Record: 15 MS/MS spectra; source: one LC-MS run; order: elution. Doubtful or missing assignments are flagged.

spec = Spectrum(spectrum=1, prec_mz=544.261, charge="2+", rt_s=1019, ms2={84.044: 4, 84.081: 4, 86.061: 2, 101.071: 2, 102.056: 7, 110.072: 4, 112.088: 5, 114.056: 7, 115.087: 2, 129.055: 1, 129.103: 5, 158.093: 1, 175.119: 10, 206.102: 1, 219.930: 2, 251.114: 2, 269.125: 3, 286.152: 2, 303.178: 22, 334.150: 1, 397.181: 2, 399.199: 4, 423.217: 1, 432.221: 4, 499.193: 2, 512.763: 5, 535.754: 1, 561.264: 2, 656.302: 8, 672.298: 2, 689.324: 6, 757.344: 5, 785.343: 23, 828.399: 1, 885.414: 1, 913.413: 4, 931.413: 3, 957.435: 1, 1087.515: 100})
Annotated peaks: 84.044 (imm(E-H2O)); 86.061 (a(1)); 101.071 (imm(Q)); 102.056 (imm(E)); 112.088 (imm(R-NH3)); 114.056 (b(1)); 158.093 (y(1)-NH3); 175.119 (y(1)); 286.152 (y(2)-NH3); 303.178 (y(2)); 399.199 (b(3)); 423.217 (y(6)(2+)); 432.221 (y(3)); 535.754 (p-NH3(2+)); 561.264 (y(4)); 656.302 (b(5)); 672.298 (y(5)-NH3); 689.324 (y(5)); 757.344 (a(6)); 785.343 (b(6)); 828.399 (y(6)-NH3); 885.414 (a(7)); 913.413 (b(7)); 957.435 (y(7)-NH3); 1087.515 (p)
Shortlist:
1) (+42.01)-AERQEEQR (99%)
Elemental formula: C42H70N16O18 | Taxon: Homo sapiens | Precursor neutral mass: 1086.507 Da

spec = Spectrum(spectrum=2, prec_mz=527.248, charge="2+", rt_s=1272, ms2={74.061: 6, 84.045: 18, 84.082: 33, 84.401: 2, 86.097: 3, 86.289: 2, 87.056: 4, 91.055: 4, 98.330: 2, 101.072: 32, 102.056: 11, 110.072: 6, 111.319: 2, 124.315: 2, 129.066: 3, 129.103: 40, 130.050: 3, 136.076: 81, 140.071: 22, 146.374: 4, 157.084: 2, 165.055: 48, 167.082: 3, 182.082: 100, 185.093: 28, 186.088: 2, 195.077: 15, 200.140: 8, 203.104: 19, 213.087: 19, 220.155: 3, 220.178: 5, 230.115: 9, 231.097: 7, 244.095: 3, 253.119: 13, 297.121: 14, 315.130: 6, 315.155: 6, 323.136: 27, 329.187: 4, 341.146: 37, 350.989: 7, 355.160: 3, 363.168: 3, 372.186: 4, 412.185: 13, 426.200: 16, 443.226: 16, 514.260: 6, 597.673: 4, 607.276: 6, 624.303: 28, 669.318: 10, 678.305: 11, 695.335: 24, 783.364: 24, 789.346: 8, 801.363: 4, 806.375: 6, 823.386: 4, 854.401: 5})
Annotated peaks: 74.061 (imm(T)); 84.045 (imm(E-H2O)); 84.082 (imm(K-NH3)); 87.056 (imm(N)); 101.072 (imm(Q)); 102.056 (a(1)); 136.076 (imm(Y)); 182.082 (y(1)); 186.088 (internal NA); 200.140 (internal AK); 203.104 (a(2)); 213.087 (b(2)-H2O); 230.115 (internal TQ); 231.097 (b(2)); 244.095 (internal EN); 253.119 (y(2)); 297.121 (internal ENA-H2O); 315.130 (internal ENA); 341.146 (b(3)-H2O); 372.186 (internal KEN); 412.185 (b(4)-H2O); 443.226 (internal AKEN); 607.276 (y(5)-NH3); 624.303 (y(5)); 669.318 (b(6)-H2O); 678.305 (y(6)-NH3); 695.335 (y(6)); 783.364 (b(7)-H2O); 801.363 (b(7)); 806.375 (y(7)-NH3); 823.386 (y(7)); 854.401 (b(8)-H2O)
Shortlist:
1) ETQAKENAY (95%)
Elemental formula: C44H68N12O18 | Taxon: Homo sapiens | Precursor neutral mass: 1052.481 Da

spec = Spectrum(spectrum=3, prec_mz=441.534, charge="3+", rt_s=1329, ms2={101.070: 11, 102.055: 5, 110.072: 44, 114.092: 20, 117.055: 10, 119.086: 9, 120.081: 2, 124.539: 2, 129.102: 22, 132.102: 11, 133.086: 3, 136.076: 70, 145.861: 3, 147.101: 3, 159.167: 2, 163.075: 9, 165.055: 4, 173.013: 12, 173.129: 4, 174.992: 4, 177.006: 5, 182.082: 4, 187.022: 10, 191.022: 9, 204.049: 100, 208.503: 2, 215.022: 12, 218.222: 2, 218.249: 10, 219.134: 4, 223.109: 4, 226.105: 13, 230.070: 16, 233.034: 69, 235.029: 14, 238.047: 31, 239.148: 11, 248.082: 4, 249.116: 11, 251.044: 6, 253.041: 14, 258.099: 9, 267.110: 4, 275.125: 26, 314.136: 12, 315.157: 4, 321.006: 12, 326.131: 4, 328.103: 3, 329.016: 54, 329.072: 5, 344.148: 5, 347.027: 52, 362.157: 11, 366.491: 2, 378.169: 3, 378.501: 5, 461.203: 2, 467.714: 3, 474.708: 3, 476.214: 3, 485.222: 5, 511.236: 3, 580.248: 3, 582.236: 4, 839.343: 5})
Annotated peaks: 101.070 (imm(Q)); 102.055 (imm(E)); 110.072 (imm(H)); 114.092 (y(1)-H2O); 132.102 (y(1)); 136.076 (imm(Y)); 219.134 (y(2)); 275.125 (b(2)); 344.148 (b(3)-H2O); 362.157 (b(3)); 582.236 (b(5)); 839.343 (b(7))
Shortlist:
1) HHSYGQEHQSL (90%)
Elemental formula: C56H79N19O19 | Taxon: Homo sapiens | Precursor neutral mass: 1321.580 Da

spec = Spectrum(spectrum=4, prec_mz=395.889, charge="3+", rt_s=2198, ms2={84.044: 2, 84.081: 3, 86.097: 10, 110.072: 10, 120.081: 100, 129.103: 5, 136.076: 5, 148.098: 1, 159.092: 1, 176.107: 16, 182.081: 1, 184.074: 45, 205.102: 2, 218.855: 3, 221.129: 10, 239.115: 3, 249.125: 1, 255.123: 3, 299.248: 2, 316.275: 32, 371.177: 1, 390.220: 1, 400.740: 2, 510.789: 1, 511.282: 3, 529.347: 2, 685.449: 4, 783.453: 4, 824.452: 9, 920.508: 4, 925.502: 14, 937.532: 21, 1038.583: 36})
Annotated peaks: 84.044 (imm(Q-NH3)); 86.097 (imm(L/I)); 110.072 (imm(H)); 120.081 (imm(F)); 221.129 (a(2)); 239.115 (internal TH); 249.125 (b(2)); 400.740 (y(6)(2+)); 510.789 (y(8)-H2O(2+)); 511.282 (y(8)-NH3(2+)); 529.347 (y(4)); 685.449 (y(5)); 783.453 (y(6)-NH3); 920.508 (y(7)-NH3); 937.532 (y(7)); 1038.583 (y(8))
Shortlist:
1) FTHDRIRQL (98%)
Elemental formula: C52H84N18O14 | Taxon: Homo sapiens | Precursor neutral mass: 1184.645 Da

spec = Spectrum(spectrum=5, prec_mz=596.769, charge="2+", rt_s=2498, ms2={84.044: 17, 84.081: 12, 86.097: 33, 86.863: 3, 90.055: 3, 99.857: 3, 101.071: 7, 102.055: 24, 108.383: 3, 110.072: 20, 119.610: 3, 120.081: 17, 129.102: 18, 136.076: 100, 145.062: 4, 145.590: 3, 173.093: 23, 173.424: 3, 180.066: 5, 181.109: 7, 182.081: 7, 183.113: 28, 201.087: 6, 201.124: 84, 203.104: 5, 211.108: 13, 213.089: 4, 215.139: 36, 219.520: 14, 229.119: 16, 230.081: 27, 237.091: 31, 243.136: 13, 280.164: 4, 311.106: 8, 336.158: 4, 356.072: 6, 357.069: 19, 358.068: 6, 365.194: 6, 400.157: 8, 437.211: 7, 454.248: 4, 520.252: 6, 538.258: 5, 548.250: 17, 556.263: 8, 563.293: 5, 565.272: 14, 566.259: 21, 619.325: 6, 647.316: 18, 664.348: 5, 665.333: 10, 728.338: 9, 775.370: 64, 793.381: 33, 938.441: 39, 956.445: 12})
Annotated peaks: 84.044 (imm(E-H2O)); 90.055 (y(1)); 101.071 (imm(Q)); 102.055 (a(1)); 110.072 (imm(H)); 136.076 (imm(Y)); 173.093 (y(2)-CH4SO); 201.087 (internal AE); 201.124 (a(2)); 211.108 (b(2)-H2O); 229.119 (b(2)); 237.091 (y(2)); 311.106 (internal YM(+15.99)); 336.158 (y(3)-CH4SO); 365.194 (internal HVQ); 400.157 (y(3)); 548.250 (b(5)-H2O); 566.259 (b(5)); 647.316 (b(6)-H2O); 665.333 (b(6)); 775.370 (b(7)-H2O); 793.381 (b(7)); 938.441 (b(8)-H2O); 956.445 (b(8))
Shortlist:
1) EVAEHVQYM(+15.99)A (95%)
Elemental formula: C51H77N13O18S | Taxon: Homo sapiens | Precursor neutral mass: 1191.523 Da

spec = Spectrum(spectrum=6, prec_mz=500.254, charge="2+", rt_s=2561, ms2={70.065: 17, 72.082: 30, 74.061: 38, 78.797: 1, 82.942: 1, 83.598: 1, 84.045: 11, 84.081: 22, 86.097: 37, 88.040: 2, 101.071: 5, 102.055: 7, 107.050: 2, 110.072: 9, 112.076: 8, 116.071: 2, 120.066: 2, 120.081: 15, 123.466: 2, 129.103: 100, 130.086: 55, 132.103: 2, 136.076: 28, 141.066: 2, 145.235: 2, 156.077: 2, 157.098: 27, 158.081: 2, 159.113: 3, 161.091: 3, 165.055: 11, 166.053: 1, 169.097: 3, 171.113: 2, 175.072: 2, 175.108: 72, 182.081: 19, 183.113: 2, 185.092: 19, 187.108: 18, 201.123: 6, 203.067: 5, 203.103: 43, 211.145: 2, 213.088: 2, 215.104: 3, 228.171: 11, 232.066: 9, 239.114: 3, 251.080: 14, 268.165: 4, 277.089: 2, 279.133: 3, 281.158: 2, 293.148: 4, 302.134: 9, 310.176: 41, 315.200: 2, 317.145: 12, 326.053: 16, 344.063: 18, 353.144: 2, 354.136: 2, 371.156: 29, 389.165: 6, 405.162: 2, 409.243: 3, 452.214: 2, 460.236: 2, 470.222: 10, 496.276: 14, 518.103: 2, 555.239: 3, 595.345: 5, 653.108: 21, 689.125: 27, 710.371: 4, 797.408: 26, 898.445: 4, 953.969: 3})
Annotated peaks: no assignments
Shortlist: no peptide assigned
Precursor neutral mass: 998.493 Da

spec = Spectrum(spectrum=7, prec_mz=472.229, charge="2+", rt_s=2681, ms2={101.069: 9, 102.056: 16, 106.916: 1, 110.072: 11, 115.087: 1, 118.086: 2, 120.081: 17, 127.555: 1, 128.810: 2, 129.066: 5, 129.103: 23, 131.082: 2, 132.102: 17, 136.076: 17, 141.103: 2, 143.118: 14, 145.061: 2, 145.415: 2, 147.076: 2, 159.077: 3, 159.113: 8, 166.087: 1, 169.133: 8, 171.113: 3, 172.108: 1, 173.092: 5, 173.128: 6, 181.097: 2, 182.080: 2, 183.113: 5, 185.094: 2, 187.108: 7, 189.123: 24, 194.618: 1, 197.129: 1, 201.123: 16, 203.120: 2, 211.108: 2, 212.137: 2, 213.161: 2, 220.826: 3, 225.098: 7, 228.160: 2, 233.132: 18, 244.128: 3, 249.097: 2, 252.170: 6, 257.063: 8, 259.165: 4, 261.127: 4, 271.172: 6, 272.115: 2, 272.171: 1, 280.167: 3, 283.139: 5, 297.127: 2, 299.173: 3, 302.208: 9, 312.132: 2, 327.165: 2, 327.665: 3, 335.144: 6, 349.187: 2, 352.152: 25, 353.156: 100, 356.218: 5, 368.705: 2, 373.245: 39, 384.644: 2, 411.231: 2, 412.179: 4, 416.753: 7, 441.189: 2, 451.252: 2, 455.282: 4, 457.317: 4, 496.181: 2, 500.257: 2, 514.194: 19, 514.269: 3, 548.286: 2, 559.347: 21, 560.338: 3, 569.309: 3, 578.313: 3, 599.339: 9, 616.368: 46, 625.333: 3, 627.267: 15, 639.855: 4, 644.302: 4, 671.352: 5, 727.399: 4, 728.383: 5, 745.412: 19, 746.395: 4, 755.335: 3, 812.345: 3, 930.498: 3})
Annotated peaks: 101.069 (imm(Q)); 110.072 (imm(H)); 132.102 (y(1)); 171.113 (y(2)-H2O); 189.123 (y(2)); 225.098 (b(2)); 299.173 (y(3)-H2O); 312.132 (b(3)); 496.181 (b(5)-H2O); 514.194 (b(5)); 627.267 (b(6)); 755.335 (b(7)); 812.345 (b(8))
Shortlist:
1) SHSSDLQGL (85%)
2) none of these (15%)
Elemental formula: C38H62N12O16 | Taxon: Homo sapiens | Precursor neutral mass: 942.443 Da

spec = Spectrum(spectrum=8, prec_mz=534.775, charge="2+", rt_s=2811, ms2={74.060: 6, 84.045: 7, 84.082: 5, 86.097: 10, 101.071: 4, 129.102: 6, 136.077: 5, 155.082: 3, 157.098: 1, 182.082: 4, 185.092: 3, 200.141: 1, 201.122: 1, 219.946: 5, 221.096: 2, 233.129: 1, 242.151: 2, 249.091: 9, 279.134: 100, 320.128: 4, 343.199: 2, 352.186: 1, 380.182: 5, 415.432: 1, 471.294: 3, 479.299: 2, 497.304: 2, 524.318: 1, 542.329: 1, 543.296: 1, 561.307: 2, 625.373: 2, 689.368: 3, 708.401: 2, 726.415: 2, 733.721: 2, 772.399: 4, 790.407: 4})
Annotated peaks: no assignments
Shortlist: no confident match
Precursor neutral mass: 1067.535 Da

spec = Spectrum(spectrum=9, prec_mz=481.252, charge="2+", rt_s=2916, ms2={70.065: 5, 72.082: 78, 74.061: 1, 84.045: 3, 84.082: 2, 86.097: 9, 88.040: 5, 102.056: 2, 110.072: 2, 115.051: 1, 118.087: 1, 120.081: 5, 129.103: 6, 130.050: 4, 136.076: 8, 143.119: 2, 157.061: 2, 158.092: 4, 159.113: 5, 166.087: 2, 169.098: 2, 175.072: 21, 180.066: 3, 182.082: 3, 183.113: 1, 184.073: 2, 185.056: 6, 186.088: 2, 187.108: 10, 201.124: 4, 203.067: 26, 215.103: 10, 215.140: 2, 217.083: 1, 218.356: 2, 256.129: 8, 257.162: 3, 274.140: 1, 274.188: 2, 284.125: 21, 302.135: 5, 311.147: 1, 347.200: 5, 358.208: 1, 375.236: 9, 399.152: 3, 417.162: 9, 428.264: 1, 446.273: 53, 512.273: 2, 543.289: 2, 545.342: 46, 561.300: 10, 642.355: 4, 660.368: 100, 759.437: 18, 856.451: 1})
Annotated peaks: 72.082 (imm(V)); 74.061 (imm(T)); 88.040 (a(1)); 118.087 (y(1)); 159.113 (internal SV-CO); 169.098 (internal SV-H2O); 175.072 (a(2)); 185.056 (b(2)-H2O); 187.108 (internal SV); 203.067 (b(2)); 215.103 (internal VD); 257.162 (y(2)-NH3); 274.140 (a(3)); 274.188 (y(2)); 284.125 (b(3)-H2O); 302.135 (b(3)); 358.208 (y(3)-NH3); 375.236 (y(3)); 399.152 (b(4)-H2O); 417.162 (b(4)); 428.264 (y(4)-H2O); 446.273 (y(4)); 545.342 (y(5)); 642.355 (y(6)-H2O); 660.368 (y(6)); 759.437 (y(7))
Shortlist:
1) DSVDVATRV (98%)
Elemental formula: C39H68N12O16 | Taxon: Homo sapiens | Precursor neutral mass: 960.489 Da

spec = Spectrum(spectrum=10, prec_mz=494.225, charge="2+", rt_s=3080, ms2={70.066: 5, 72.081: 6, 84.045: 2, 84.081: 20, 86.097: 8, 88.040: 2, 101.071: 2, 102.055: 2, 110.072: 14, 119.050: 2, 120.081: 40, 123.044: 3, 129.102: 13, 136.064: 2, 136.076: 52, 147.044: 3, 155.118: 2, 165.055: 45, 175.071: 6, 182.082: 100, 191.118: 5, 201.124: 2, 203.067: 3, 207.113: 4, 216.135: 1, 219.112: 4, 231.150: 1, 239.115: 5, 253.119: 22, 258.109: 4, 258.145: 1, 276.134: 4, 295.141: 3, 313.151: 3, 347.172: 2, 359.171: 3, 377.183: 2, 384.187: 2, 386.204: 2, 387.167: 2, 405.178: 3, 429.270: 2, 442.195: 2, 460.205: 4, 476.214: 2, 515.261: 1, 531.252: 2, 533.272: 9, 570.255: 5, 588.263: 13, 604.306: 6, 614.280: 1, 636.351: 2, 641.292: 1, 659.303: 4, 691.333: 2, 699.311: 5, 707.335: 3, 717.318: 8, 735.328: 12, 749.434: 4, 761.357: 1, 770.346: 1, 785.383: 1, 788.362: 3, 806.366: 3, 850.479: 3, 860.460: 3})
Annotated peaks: 84.045 (imm(E-H2O)); 84.081 (imm(K-NH3)); 88.040 (a(1)); 102.055 (imm(E)); 120.081 (imm(F)); 136.076 (imm(Y)); 175.071 (a(2)); 182.082 (y(1)); 191.118 (internal AF-CO); 203.067 (b(2)); 216.135 (internal SK); 219.112 (internal AF); 253.119 (y(2)); 258.109 (internal EGA); 258.145 (internal KE); 276.134 (internal GAF); 313.151 (b(3)-H2O); 347.172 (internal GAFA); 384.187 (y(7)-H2O(2+)); 386.204 (internal KEGA); 405.178 (internal EGAF); 442.195 (b(4)-H2O); 460.205 (b(4)); 570.255 (b(6)-H2O); 588.263 (b(6)); 707.335 (a(7)); 717.318 (b(7)-H2O); 735.328 (b(7)); 785.383 (y(7)); 788.362 (b(8)-H2O); 806.366 (b(8))
Shortlist:
1) DSKEGAFAY (90%)
Elemental formula: C44H62N10O16 | Taxon: Homo sapiens | Precursor neutral mass: 986.435 Da

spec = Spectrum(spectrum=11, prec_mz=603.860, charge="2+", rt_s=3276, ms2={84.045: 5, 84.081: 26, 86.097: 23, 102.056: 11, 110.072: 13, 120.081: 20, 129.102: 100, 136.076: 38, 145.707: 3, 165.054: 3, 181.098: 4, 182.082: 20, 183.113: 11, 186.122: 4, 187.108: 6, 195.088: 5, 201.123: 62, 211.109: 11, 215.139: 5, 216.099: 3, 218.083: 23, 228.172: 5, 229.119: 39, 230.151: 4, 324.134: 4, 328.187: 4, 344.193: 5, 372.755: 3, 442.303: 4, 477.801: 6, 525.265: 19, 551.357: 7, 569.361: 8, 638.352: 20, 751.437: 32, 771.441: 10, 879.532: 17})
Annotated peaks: 84.045 (imm(E-H2O)); 84.081 (imm(K-NH3)); 86.097 (imm(L/I)); 102.056 (a(1)); 136.076 (imm(Y)); 182.082 (y(1)); 201.123 (a(2)); 211.109 (b(2)-H2O); 216.099 (internal SGA); 228.172 (internal VK); 229.119 (b(2)); 328.187 (b(3)); 344.193 (internal KSGA); 442.303 (internal LIKS); 477.801 (b(9)(2+)); 525.265 (y(5)); 551.357 (b(5)-H2O); 569.361 (b(5)); 638.352 (y(6)); 751.437 (y(7)); 879.532 (y(8))
Shortlist:
1) EVVKLIKSGAY (99%)
Elemental formula: C56H95N13O16 | Taxon: Homo sapiens | Precursor neutral mass: 1205.705 Da

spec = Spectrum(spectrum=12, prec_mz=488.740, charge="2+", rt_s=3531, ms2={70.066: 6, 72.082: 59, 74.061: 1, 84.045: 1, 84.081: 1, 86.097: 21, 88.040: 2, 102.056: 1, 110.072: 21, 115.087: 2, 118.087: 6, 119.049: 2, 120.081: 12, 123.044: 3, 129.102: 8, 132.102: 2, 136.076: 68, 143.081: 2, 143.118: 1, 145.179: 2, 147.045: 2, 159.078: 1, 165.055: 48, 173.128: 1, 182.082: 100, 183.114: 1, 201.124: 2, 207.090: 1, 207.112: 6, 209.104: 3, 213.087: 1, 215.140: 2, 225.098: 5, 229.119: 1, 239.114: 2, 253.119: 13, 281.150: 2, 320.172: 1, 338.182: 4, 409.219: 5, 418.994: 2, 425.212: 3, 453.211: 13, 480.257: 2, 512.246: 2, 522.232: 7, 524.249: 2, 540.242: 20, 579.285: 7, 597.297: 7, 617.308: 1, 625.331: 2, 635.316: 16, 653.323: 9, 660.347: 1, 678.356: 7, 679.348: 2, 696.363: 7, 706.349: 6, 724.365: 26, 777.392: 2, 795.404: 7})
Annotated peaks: 86.097 (imm(L/I)); 88.040 (a(1)); 110.072 (imm(H)); 115.087 (internal AA-CO); 136.076 (imm(Y)); 143.081 (internal AA); 173.128 (internal SI-CO); 182.082 (y(1)); 183.114 (internal SI-H2O); 201.124 (internal SI); 207.090 (internal HS-H2O); 225.098 (internal HS); 253.119 (y(2)); 320.172 (internal SIH-H2O); 338.182 (internal SIH); 409.219 (internal HSLA); 453.211 (b(4)); 512.246 (a(5)); 522.232 (b(5)-H2O); 540.242 (b(5)); 625.331 (a(6)); 635.316 (b(6)-H2O); 653.323 (b(6)); 706.349 (b(7)-H2O); 724.365 (b(7)); 777.392 (b(8)-H2O); 795.404 (b(8))
Shortlist:
1) DSIHSLAAY (90%)
Elemental formula: C43H65N11O15 | Taxon: Homo sapiens | Precursor neutral mass: 975.465 Da

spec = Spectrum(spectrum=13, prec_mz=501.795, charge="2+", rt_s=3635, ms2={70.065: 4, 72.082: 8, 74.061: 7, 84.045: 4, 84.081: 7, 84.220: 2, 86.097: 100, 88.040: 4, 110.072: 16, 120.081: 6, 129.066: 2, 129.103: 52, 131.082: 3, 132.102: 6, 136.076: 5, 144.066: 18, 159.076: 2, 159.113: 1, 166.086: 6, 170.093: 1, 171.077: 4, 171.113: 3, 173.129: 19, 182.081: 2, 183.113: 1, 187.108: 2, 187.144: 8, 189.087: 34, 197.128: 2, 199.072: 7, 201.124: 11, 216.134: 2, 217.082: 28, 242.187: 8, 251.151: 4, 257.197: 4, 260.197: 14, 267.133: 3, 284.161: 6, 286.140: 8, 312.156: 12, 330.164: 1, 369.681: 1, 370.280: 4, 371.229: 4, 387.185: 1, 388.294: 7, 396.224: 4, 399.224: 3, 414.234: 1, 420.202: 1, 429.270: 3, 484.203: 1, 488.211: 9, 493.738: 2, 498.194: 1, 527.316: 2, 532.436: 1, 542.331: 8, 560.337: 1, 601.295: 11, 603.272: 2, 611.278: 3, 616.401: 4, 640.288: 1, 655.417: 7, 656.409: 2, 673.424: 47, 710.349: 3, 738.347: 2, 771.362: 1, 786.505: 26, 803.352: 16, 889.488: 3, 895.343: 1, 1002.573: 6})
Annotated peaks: 74.061 (imm(T)); 84.081 (imm(K-NH3)); 86.097 (imm(L/I)); 88.040 (a(1)); 132.102 (y(1)); 171.113 (internal IG); 189.087 (a(2)); 199.072 (b(2)-H2O); 217.082 (b(2)); 242.187 (y(2)-H2O); 257.197 (internal KK); 260.197 (y(2)); 286.140 (internal IGD); 312.156 (b(3)-H2O); 330.164 (b(3)); 370.280 (y(3)-H2O); 387.185 (b(4)); 388.294 (y(3)); 399.224 (internal IGDL); 414.234 (internal GDLK); 484.203 (b(5)-H2O); 616.401 (y(5)); 655.417 (y(6)-H2O); 656.409 (y(6)-NH3); 673.424 (y(6)); 786.505 (y(7))
Shortlist:
1) DTIGDLKKL (98%)
Elemental formula: C44H79N11O15 | Taxon: Homo sapiens | Precursor neutral mass: 1001.575 Da

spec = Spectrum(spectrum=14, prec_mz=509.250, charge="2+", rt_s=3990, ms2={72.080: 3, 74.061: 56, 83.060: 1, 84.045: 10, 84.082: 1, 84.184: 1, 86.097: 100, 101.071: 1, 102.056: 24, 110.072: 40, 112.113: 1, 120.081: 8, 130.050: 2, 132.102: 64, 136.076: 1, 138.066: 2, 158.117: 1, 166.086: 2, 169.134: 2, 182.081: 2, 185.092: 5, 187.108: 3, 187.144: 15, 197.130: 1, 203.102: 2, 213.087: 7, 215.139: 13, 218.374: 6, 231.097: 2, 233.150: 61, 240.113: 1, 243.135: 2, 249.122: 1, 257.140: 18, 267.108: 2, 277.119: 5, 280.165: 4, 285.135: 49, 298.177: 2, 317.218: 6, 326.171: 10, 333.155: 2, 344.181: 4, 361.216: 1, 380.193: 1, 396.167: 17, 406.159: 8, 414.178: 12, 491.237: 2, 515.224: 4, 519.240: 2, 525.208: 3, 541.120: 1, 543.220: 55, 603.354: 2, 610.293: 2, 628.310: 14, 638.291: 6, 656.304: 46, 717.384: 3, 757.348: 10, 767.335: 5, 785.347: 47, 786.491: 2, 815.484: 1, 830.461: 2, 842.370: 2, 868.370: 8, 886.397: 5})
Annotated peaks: 74.061 (imm(T)); 84.045 (imm(E-H2O)); 86.097 (imm(L/I)); 102.056 (imm(E)); 110.072 (imm(H)); 120.081 (imm(F)); 132.102 (y(1)); 203.102 (internal ET-CO); 213.087 (internal ET-H2O); 215.139 (y(2)-H2O); 231.097 (internal ET); 233.150 (y(2)); 243.135 (internal EL); 249.122 (internal FE-CO); 257.140 (a(2)); 277.119 (internal FE); 285.135 (b(2)); 344.181 (y(3)-H2O); 396.167 (b(3)-H2O); 406.159 (internal FEE); 414.178 (b(3)); 515.224 (a(4)); 525.208 (b(4)-H2O); 543.220 (b(4)); 628.310 (a(5)); 638.291 (b(5)-H2O); 656.304 (b(5)); 757.348 (a(6)); 767.335 (b(6)-H2O); 785.347 (b(6)); 886.397 (b(7))
Shortlist:
1) HFEELETI (95%)
Elemental formula: C46H68N10O16 | Precursor neutral mass: 1016.485 Da

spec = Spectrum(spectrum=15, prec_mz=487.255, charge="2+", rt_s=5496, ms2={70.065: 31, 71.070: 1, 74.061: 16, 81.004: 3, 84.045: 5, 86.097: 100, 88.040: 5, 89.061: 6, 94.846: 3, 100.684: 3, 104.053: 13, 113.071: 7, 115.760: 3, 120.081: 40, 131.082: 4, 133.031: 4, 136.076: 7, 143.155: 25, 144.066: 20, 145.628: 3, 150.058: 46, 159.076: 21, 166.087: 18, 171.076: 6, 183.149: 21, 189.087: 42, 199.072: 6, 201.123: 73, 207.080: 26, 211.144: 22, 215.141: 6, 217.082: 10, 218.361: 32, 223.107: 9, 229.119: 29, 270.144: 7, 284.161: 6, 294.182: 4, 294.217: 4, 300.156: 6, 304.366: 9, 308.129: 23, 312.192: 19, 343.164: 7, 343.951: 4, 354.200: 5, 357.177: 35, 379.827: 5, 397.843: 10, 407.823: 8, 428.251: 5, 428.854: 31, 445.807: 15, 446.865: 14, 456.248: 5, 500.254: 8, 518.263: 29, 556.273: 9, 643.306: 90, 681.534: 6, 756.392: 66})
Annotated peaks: 70.065 (imm(P)); 71.070 (imm(P) 13C); 74.061 (imm(T)); 86.097 (imm(L/I)); 88.040 (a(1)); 104.053 (imm(M)); 150.058 (y(1)); 201.123 (a(2)); 207.080 (y(2)); 229.119 (b(2)); 294.182 (internal PLT-H2O); 300.156 (b(3)); 308.129 (y(3)); 312.192 (internal PLT); 357.177 (b(4)); 428.251 (a(5)); 456.248 (b(5)); 500.254 (y(5)-H2O); 518.263 (y(5))
Shortlist:
1) DLAGVPLTGM (98%)
Elemental formula: C42H72N10O14S | Precursor neutral mass: 972.495 Da

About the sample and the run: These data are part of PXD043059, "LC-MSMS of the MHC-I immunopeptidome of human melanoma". The sample originates from Homo sapiens. Note that the peptides were measured with no protease digestion. Which instrument? orbitrap.